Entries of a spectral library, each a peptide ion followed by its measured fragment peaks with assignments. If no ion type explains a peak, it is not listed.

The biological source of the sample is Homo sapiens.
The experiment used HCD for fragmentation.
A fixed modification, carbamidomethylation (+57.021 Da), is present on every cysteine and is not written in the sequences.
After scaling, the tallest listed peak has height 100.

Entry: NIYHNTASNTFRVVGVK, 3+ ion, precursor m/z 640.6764
110.072[39] imm(H), 120.081[20] imm(F)
129.103[41] y1-H2O, 130.087[34] y1-NH3
136.076[15] imm(Y), 147.113[31] y1
200.140[100] a2, 216.099[6] int. NT
228.135[28] b2, 252.109[14] int. HN
273.136[8] int. YH-CO, 301.130[50] int. YH
303.204[20] y3, 391.199[7] b3
510.614[24] y14+++, 696.886[35] y13++
756.899[6] y14-NH3++, 765.415[34] y14++
837.926[17] b15++, 846.945[14] y15++
1019.600[5] y9, 1106.628[17] y10
1278.727[13] y12, 1392.767[7] y13
Estimated probability: 0.99

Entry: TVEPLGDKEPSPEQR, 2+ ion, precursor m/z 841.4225
173.129[20] a2, 175.119[8] y1
201.124[16] b2, 303.178[17] y2
330.166[9] b3, 383.192[11] int. PLGD
529.275[4] y4, 625.810[39] b12++
640.332[7] int. PLGDKE, 676.845[100] y12++
713.357[48] y6, 732.363[20] y13-H2O++
741.364[23] y13++, 832.412[7] precursor-H2O++
832.927[3] precursor-NH3++, 951.471[4] b9-H2O
969.488[10] b9, 970.497[23] y8
1085.503[3] y9, 1142.539[15] y10
1250.620[4] b12, 1352.680[20] y12
1379.678[4] b13, 1481.736[4] y13
Estimated probability: 0.99